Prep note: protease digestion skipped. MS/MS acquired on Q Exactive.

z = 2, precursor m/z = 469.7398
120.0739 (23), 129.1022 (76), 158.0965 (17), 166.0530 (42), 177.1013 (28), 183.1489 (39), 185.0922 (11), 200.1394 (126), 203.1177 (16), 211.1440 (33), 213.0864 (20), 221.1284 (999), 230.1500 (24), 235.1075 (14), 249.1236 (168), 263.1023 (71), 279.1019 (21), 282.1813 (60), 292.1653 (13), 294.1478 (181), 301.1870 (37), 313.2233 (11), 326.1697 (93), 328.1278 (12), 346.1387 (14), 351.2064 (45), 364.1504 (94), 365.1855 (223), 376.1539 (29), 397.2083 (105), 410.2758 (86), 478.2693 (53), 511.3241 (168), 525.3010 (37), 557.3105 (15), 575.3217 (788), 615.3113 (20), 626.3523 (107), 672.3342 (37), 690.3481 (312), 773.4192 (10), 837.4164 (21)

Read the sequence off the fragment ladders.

The precursor appears at m/z 469.7398 with charge 2+; its neutral mass is 937.465 Da.

From a start of water plus a proton (19.018), the y ions read from the C-terminal end:
y1 166.0530: +147.0352 = M(+15.99)
y2 294.1478: +128.0948 = K
y3 365.1855: +71.0377 = A
y4 478.2693: +113.0838 = L/I
y5 575.3217: +97.0524 = P
y6 690.3481: +115.0264 = D
y7 837.4164: +147.0683 = F
From the last y ion up to MH+: 101.06 = T

The b ladder begins at 1.007 (a proton) and is read from the N-terminus:
b2 249.1236: +248.1163 = a gap, perhaps F + T
b3 364.1504: +115.0268 = D
b? 773.4192: +409.2688 = a gap of unknown composition
From the last b ion up to MH+ less water: 147.04 = M(+15.99)

The peptide assignment is TFDPIAKM(ox), for which the calculated mass is 937.458 Da. These steps cannot tell L from I.

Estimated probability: 99%
Fragment matches:
  166.0530 y1
  183.1489 int. PI-CO
  185.0922 int. DP-CO
  200.1394 int. AK
  211.1440 int. PI
  213.0864 int. DP
  221.1284 a2
  230.1500 y2-CH4SO
  235.1075 int. FD-CO
  249.1236 b2
  263.1023 int. FD
  282.1813 int. PIA
  294.1478 y2
  301.1870 y3-CH4SO
  313.2233 int. IAK
  326.1697 int. DPI
  346.1387 b3-H2O
  364.1504 b3
  365.1855 y3
  397.2083 int. DPIA
  410.2758 int. PIAK
  478.2693 y4
  511.3241 y5-CH4SO
  575.3217 y5
  626.3523 y6-CH4SO
  672.3342 y6-H2O
  690.3481 y6
  773.4192 b7
  837.4164 y7